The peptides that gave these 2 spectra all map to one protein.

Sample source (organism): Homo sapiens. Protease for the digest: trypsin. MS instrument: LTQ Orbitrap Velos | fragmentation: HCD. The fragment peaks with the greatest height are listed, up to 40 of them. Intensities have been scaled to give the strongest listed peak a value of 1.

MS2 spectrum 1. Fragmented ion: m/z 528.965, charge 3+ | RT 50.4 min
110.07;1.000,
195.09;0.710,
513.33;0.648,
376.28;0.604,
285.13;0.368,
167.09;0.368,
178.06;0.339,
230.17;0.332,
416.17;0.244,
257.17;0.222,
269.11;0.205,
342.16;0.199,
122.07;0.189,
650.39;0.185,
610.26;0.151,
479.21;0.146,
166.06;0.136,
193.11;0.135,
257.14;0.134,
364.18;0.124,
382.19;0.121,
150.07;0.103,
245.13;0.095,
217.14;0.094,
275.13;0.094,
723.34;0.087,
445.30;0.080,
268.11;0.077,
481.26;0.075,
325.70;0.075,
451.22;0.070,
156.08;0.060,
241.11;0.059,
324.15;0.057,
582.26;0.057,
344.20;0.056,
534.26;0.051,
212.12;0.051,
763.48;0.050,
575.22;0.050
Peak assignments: 376.28 = y1 | 513.33 = y2 | 257.17 = y2^2 | 650.39 = y3 | 325.70 = y3^2 | 763.48 = y4 | 195.09 = b2 | 342.16 = b3 | 479.21 = b4 | 610.26 = b5 | 723.34 = b6 | 324.15 = b3-H2O | 167.09 = a2 | 451.22 = a4 | 582.26 = a5 | 217.14 = internal MI-CO | 241.11 = internal HM-CO | 245.13 = internal MI | 257.14 = internal HF-CO | 269.11 = internal HM | 275.13 = internal HH | 285.13 = internal HF | 344.20 = internal MIV | 382.19 = internal HMI | 416.17 = internal FHM | 481.26 = internal HMIV | 110.07 = imm(H) | 230.17 = intact tag
Suggested sequence: GHFHMIVIHHK[TMT6plex]
Certainty: near certain

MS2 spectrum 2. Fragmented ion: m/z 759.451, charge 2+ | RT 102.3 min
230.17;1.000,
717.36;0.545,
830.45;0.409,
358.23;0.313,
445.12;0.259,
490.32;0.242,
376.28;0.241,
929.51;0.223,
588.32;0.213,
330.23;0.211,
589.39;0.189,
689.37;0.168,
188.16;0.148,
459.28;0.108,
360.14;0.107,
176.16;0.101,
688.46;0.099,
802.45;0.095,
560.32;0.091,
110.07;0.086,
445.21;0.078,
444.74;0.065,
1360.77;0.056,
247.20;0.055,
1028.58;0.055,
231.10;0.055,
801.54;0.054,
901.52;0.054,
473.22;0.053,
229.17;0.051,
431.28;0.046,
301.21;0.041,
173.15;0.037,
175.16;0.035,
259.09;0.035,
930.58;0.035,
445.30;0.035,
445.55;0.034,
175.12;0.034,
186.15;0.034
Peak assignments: 376.28 = y1 | 490.32 = y2 | 589.39 = y3 | 688.46 = y4 | 801.54 = y5 | 930.58 = y6 | 358.23 = b1 | 459.28 = b2 | 588.32 = b3 | 717.36 = b4 | 830.45 = b5 | 929.51 = b6 | 1028.58 = b7 | 330.23 = a1 | 431.28 = a2 | 560.32 = a3 | 689.37 = a4 | 802.45 = a5 | 901.52 = a6 | 231.10 = internal TE | 259.09 = internal EE | 360.14 = internal TEE | 473.22 = internal TEEL | 230.17 = intact tag
Suggested sequence: [TMT6plex]-QTEELVVNK[TMT6plex]
Certainty: near certain

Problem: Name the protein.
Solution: Semenogelin-2 (SEMG2, Q02383).

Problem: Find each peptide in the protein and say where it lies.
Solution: GHFHMIVIHHK (121-131), QTEELVVNK (197-205).

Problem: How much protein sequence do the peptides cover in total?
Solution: The covered part amounts to 20 of 582 residues (3%).